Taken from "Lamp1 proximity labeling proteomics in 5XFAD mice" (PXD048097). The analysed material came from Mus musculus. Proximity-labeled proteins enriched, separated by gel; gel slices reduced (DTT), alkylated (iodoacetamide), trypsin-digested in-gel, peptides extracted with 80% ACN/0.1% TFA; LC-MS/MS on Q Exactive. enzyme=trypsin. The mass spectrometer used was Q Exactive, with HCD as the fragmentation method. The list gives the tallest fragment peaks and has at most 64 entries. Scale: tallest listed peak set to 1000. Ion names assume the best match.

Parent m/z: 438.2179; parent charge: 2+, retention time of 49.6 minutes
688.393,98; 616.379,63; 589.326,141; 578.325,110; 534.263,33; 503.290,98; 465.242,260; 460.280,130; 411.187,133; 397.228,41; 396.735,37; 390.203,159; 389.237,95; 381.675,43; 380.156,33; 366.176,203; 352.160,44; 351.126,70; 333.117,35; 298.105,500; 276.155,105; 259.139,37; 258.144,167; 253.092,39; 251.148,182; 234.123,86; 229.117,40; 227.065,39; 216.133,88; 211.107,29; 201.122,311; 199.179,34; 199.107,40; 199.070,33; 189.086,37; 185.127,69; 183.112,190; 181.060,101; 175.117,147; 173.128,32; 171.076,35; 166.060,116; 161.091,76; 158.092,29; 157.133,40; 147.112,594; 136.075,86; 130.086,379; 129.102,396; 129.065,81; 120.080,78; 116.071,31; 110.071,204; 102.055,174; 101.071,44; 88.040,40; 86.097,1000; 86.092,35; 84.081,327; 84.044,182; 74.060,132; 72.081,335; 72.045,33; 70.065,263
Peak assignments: 86.097 [imm. L/I] | 147.112 [y1+] | 298.105 [y2+] | 129.102 [y1-H2O+] | 130.086 [y1-NH3+] | 72.081 [imm. V] | 84.081 [imm. K-NH3] | 465.242 [b4+] | 110.071 [imm. H] | 366.176 [b3+] | 251.148 [b2+] | 411.187 [y3+] | 578.325 [b5+] | 352.160 [internal HDV] | 381.675 [y6++] | 88.040 [imm. D] | 253.092 [internal HD]
Likeliest peptide: IHDVLC(triox)K, probability 90%
Mods: trioxidation on C6
Chemical formula: C36H62N10O13S
Bond coverage: 6 of 6
Protein: Leucine-rich PPR motif-containing protein, mitochondrial (Lrpprc, Q6PB66)
Taxon: Mus musculus
Residues the ladder does not order: none